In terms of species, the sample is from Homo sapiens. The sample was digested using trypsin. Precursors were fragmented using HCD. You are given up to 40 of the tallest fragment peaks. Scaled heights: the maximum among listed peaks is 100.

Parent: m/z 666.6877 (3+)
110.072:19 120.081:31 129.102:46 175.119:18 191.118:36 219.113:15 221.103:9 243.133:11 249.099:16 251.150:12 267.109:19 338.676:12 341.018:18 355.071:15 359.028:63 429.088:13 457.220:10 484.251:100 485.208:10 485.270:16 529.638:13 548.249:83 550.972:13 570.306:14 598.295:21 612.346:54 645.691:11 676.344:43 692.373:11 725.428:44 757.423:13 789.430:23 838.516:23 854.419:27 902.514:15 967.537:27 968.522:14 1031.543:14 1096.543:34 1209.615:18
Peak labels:
* 110.072 = H immonium
* 120.081 = F immonium
* 175.119 = y1
* 191.118 = a2
* 219.113 = b2
* 243.133 = int. LE
* 249.099 = int. EH-H2O
* 251.150 = int. HL
* 267.109 = int. EH
* 338.676 = y5^2
* 457.220 = a4
* 484.251 = b8^2
* 485.208 = b4
* 548.249 = y4
* 550.972 = y13^3
* 570.306 = a5
* 598.295 = b5
* 612.346 = y5-CH4SO
* 676.344 = y5
* 692.373 = y11-NH3^2
* 725.428 = y6-CH4SO
* 757.423 = y12^2
* 789.430 = y6
* 838.516 = y7-CH4SO
* 854.419 = b7
* 902.514 = y7
* 1031.543 = y8
* 1096.543 = b9
* 1209.615 = b10
Proposed peptide: AFEHLQQLELIKPM[Oxidation]ER (near certain, 99%)
Precursor mass error: +0.4 ppm
Bonds covered: 11 of 15
Protein's organism: Homo sapiens
Observed mass: 1997.041 Da